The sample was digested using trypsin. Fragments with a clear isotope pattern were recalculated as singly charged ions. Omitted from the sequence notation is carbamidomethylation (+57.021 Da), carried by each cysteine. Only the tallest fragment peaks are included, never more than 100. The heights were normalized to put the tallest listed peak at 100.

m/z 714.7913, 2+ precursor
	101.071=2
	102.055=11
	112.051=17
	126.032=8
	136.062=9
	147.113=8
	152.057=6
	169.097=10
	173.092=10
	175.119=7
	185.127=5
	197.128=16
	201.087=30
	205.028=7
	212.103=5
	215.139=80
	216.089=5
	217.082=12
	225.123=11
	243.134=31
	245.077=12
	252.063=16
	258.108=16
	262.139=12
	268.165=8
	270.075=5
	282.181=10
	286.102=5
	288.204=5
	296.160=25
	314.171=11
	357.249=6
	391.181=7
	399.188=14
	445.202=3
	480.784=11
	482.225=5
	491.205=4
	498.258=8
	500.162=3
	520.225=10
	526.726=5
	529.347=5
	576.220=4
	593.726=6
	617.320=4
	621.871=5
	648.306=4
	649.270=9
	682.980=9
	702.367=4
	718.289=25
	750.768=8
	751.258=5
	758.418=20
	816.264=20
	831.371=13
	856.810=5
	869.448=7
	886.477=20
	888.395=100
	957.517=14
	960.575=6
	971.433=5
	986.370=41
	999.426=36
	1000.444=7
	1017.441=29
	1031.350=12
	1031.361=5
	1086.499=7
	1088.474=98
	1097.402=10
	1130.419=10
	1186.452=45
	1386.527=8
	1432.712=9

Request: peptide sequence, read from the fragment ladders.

A precursor at m/z 714.7913 with charge 2+ means a neutral mass of 1427.568 Da.

y series from the C-terminal end, starting value H2O + H+ (19.018):
y1 147.113: +128.095 = K
y2 262.139: +115.026 = D
y3 391.181: +129.042 = E
y4 520.225: +129.044 = E
y5 649.270: +129.045 = E
y6 816.264: +166.994 = S(+79.97)
y8 986.370: +170.106 = a gap (could be A + V, or G + L/I, in either order)
y10 1186.452: +200.082 = a gap (could be A + E, in either order)
Difference between MH+ and the last y ion: 242.12 = a gap (could be E + L/I, or K + N, in either order)

b series, N-terminal residue first, counted from a proton (1.007):
b2 243.134: +242.127 = a gap (could be E + L/I, or K + N, in either order)
b3 314.171: +71.037 = A

The complement of y 986.370 lies 129.04 from b 314.171: E

Together the steps give <gap 242.127>AE<gap 170.106>S[Phospho]EEEDK, with each open stretch written as its mass.

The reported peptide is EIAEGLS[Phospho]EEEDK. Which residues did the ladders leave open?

242.127 = EI (calculated 242.127)
170.106 = GL (calculated 170.106)
Whole peptide: calculated 1427.571 Da, measured 1427.568.

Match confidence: 0.99
Peak identities: 102.055 (a1); 147.113 (y1); 173.092 (internal AE-CO); 185.127 (internal IA); 201.087 (internal AE); 215.139 (a2); 217.082 (internal ED-CO); 225.123 (b2-H2O); 243.134 (b2); 245.077 (internal ED); 258.108 (internal AEG); 262.139 (y2); 296.160 (b3-H2O); 314.171 (b3); 391.181 (y3); 482.225 (b5-H2O); 520.225 (y4); 593.726 (y10 2+); 649.270 (y5); 718.289 (y6-H3PO4); 816.264 (y6); 831.371 (y7-H3PO4); 888.395 (y8-H3PO4); 986.370 (y8); 1017.441 (y9-H3PO4); 1088.474 (y10-H3PO4); 1097.402 (y9-H2O); 1186.452 (y10)